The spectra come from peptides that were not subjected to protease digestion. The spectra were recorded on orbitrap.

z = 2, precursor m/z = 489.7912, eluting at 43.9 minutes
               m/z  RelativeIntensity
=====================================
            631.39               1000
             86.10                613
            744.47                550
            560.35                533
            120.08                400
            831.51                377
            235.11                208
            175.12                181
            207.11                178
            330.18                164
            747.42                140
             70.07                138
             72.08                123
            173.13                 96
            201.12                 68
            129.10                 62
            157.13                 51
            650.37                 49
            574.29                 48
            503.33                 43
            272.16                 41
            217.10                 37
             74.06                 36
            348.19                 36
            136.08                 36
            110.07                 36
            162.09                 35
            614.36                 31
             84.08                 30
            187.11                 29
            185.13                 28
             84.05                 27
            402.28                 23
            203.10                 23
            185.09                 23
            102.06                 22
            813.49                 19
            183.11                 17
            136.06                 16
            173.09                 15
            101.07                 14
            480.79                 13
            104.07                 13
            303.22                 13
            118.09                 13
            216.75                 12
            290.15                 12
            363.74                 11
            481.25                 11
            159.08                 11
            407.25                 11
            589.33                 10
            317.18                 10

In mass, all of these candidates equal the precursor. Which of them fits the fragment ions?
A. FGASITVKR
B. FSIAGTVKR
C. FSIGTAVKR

Option B. Per candidate, the matched b and y ions number 5 for A, 10 for B and 8 for C.

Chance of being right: 99%
Labelled peaks:
  631.39 y6+
  86.10 Imm-L/I
  744.47 y7+
  560.35 y5+
  120.08 Imm-F
  831.51 y8+
  235.11 b2+
  175.12 y1+
  207.11 a2+
  330.18 b3-H2O+
  72.08 Imm-V
  173.13 internal-SI-CO
  201.12 internal-SI
  157.13 internal-IA-CO
  503.33 y4+
  272.16 internal-SIA
  217.10 b2-H2O+
  74.06 Imm-T
  348.19 b3+
  614.36 y6-NH3+
  84.08 Imm-K-NH3
  185.13 internal-IA
  402.28 y3+
  183.11 internal-SI-H2O
  480.79 precursor-H2O++
  303.22 y2+
  363.74 y7-H2O++
  159.08 internal-GT
  407.25 y8-H2O++